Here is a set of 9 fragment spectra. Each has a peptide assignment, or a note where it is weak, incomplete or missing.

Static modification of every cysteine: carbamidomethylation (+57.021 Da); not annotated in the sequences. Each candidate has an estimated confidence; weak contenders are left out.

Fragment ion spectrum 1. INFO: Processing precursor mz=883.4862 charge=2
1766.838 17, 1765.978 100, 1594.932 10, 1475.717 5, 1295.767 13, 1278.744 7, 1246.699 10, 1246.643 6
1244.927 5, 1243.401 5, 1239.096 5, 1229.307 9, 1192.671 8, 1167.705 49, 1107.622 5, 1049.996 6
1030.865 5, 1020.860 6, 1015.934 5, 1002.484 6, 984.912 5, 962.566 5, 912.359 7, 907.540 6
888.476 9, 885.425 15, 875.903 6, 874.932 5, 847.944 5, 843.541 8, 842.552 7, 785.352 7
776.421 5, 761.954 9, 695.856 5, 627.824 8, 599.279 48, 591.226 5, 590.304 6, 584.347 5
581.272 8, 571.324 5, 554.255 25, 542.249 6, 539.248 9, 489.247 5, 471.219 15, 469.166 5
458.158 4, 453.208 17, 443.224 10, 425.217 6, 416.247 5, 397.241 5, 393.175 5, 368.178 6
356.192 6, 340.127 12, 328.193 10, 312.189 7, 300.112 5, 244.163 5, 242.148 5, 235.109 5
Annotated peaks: none made
Assignment: unassigned
Measured neutral mass: 1764.958 Da

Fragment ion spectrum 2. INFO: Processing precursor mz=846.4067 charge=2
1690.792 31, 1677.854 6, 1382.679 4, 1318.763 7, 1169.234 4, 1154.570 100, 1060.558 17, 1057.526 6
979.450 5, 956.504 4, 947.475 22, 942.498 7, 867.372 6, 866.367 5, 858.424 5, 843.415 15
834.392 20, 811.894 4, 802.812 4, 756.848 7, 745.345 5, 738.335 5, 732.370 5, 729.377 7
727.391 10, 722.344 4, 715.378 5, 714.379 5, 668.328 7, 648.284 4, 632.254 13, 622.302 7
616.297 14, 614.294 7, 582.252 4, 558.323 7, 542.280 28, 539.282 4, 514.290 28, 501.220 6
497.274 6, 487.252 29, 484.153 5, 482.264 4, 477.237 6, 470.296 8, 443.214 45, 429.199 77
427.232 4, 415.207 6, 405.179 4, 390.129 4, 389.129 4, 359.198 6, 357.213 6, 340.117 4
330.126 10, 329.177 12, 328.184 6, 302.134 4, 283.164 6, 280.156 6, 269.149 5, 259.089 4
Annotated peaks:
390.129  b3
477.237  y4
632.254  b5
745.345  b6
834.392  y7
858.424  b7
947.475  y8
1060.558  y9
Assignment: MEEEILLLEDQN[Deamidated]SK
Est. probability: 0.35
Also possible: MEEEILLLEDQ[Deamidated]NSK 0.20
The site of the modification is ambiguous.
Measured neutral mass: 1690.799 Da

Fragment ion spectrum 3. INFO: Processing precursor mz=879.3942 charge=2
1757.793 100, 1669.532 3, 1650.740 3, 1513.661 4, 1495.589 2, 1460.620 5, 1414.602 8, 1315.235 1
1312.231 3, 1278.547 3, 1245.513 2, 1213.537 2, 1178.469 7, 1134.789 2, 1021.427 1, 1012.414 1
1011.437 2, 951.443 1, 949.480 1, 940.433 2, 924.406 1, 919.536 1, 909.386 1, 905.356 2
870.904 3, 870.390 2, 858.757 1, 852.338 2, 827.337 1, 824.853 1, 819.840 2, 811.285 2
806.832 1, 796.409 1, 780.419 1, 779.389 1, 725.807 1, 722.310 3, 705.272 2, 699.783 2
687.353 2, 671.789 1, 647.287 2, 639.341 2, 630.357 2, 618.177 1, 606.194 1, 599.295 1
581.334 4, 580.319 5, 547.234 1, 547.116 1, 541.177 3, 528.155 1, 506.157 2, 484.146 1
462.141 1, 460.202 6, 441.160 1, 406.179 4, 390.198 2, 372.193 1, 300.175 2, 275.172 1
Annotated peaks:
406.179  y3
580.319  b5
796.409  b7
870.390  precursor-H2O^2+
1178.469  y10
1414.602  y12
1513.661  y13
1757.793  precursor
Assignment: FPVHVSEACNPNACR
Est. probability: 0.40
Measured neutral mass: 1756.774 Da

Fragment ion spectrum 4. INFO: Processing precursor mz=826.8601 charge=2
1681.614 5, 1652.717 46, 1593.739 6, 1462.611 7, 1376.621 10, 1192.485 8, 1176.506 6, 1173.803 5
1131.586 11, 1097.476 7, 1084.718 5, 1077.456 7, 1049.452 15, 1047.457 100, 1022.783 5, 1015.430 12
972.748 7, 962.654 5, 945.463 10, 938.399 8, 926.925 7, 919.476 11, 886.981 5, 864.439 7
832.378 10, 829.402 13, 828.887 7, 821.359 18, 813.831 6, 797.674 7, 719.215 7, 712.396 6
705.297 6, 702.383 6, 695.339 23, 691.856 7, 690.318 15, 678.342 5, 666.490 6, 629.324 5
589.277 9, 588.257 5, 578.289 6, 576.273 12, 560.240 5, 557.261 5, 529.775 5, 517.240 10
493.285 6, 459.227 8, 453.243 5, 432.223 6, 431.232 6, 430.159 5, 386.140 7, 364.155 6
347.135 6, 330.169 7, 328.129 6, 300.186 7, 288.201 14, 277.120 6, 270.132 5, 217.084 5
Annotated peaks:
277.120  b2
330.169  internal-ESL
364.155  b3
459.227  b4-H2O
576.273  y5
690.318  y6
821.359  y7
832.378  b7
1047.457  y9
1077.456  b9
1176.506  y10
1192.485  b10
1376.621  y12
Assignment: FESLEPEMNN[Deamidated]QASR
Est. probability: 0.65
Also possible: FESLEPEMNNQ[Deamidated]ASR 0.20
The site of the modification is ambiguous.
Measured neutral mass: 1651.706 Da

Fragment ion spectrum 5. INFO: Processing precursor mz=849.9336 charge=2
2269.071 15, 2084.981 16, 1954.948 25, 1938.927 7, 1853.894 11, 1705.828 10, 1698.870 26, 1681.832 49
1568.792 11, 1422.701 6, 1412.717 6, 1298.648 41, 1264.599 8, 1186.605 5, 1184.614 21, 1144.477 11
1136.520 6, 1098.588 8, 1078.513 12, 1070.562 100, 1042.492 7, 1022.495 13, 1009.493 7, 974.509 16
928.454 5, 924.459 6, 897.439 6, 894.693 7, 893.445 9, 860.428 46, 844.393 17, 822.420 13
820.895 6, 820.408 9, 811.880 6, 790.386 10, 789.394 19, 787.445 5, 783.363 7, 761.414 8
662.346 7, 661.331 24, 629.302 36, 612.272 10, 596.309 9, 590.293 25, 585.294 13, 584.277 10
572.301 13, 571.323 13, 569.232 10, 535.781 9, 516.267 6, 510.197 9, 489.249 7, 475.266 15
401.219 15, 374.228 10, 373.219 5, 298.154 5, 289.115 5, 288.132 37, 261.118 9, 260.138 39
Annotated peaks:
260.138  a2
288.132  b2
373.219  a3
401.219  b3
475.266  y4
535.781  y10^2+
590.293  y5
612.272  b5-NH3
629.302  b5
661.331  y6
789.394  y7
822.420  b7-NH3
860.428  y8
893.445  b8-NH3
1070.562  y10
1184.614  y11
1298.648  y12
Assignment: [Delta:H(2)C(2)]-NFINNPLAQADWAAK
Est. probability: 0.80
Measured neutral mass: 1697.853 Da

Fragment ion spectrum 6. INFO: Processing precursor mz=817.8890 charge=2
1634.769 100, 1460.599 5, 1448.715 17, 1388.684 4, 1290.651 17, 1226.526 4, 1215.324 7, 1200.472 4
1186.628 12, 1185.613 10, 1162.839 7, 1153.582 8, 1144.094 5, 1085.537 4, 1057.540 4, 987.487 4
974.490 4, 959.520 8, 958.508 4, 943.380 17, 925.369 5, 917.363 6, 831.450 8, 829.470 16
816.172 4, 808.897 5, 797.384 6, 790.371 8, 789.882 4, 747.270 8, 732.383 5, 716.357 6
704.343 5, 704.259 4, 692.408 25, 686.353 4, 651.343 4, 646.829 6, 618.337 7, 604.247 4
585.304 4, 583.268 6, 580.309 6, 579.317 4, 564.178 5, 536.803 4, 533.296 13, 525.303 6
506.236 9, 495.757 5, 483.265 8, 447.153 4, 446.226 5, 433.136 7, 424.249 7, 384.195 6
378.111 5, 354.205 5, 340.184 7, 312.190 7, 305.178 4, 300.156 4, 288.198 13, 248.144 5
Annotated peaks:
288.198  y2
564.178  b5
585.304  y10-NH3^2+
692.408  y6
808.897  precursor-H2O^2+
829.470  y7
925.369  b8-H2O
943.380  b8
958.508  y8
1186.628  y10
1448.715  y12
1634.769  precursor
Assignment: GEMMDLQ[Deamidated]HGSLFLR
Est. probability: 0.99
Intensity explained: 42% | Cleavages seen: 7 of 13 | Measured neutral mass: 1633.763 Da | Stretches of unproven order: G1-E2, G9-F12, L13-R14

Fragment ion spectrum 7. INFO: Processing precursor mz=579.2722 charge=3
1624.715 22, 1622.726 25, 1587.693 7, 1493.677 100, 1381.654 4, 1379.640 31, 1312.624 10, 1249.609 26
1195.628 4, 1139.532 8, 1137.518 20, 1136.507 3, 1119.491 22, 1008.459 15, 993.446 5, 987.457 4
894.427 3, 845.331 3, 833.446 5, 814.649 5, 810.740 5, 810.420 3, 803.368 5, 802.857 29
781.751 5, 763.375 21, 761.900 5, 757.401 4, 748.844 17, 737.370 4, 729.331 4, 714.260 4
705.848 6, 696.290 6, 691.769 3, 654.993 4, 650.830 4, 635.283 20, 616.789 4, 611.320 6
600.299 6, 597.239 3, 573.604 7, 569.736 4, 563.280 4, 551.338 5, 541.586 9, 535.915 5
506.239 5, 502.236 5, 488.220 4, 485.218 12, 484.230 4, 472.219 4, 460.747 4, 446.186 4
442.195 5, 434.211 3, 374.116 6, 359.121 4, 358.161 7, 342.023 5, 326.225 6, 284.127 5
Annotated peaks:
358.161  b3
488.220  y4-H2O
506.239  y4
573.604  precursor-NH3^3+
600.299  b5
616.789  y10-NH3^2+
635.283  y5
763.375  y6
802.857  y13-H2O^2+
894.427  y7
1008.459  y8
1119.491  y9-NH3
1136.507  y9
1249.609  y10
1493.677  y12
1622.726  y13
Assignment: LQ[Deamidated]DEIQNMKEEMAR
Est. probability: 0.90
Intensity explained: 49% | Cleavages seen: 10 of 13 | Measured neutral mass: 1734.795 Da | Stretches of unproven order: E11-R14

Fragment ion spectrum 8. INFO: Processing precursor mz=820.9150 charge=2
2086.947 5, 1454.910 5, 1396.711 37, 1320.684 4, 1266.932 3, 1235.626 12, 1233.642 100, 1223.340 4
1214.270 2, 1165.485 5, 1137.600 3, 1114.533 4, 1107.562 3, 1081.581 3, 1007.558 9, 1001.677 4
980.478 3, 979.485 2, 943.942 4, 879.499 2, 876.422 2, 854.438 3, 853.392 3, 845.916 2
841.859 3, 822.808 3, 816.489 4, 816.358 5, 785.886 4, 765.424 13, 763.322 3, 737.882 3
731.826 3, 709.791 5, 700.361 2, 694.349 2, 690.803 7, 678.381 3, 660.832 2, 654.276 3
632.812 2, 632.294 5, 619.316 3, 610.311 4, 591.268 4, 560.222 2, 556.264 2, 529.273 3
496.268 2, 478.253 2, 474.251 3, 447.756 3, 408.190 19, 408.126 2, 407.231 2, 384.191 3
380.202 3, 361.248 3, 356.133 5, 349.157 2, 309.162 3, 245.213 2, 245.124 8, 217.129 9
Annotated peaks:
217.129  a2
245.124  b2
361.248  y3
380.202  a3
408.190  b3
556.264  internal-PEEIS
678.381  y6
763.322  b6
765.424  y7
876.422  b7
1007.558  y9
1233.642  y11
1396.711  y12
Assignment: [Delta:H(2)C(2)]-AFYPEEISSMVLTK
Est. probability: 0.85
Intensity explained: 55% | Cleavages seen: 7 of 13 | Measured neutral mass: 1639.815 Da | Stretches of unproven order: A1-F2, P4-E5, S9-V11, L12-K14

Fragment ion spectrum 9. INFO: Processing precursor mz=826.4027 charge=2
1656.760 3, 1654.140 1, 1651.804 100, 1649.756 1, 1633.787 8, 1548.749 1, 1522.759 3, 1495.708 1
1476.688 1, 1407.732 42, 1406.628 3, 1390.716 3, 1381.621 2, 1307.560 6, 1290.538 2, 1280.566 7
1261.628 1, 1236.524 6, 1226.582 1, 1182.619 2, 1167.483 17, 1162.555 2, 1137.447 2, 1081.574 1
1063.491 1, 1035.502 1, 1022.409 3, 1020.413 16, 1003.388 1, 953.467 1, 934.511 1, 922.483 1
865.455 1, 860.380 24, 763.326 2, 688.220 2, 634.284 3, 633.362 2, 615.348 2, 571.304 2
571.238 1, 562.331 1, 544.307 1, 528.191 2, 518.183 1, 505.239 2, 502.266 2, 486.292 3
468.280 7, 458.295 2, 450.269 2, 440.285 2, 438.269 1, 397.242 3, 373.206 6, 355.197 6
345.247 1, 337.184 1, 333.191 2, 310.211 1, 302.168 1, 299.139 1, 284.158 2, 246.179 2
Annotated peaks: none made
Assignment: no confident match
Measured neutral mass: 1650.791 Da

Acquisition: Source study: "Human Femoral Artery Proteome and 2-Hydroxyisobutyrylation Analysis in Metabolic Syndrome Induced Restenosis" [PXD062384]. The material is from Homo sapiens. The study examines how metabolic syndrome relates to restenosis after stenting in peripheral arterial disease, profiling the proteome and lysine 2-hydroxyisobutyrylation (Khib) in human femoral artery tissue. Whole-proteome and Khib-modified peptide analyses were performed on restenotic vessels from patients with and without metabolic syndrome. Enzyme: trypsin. MS instrument: timsTOF Pro. Peaks come from MaxQuant's processed lists, in which most multiply charged fragments are given as 1+.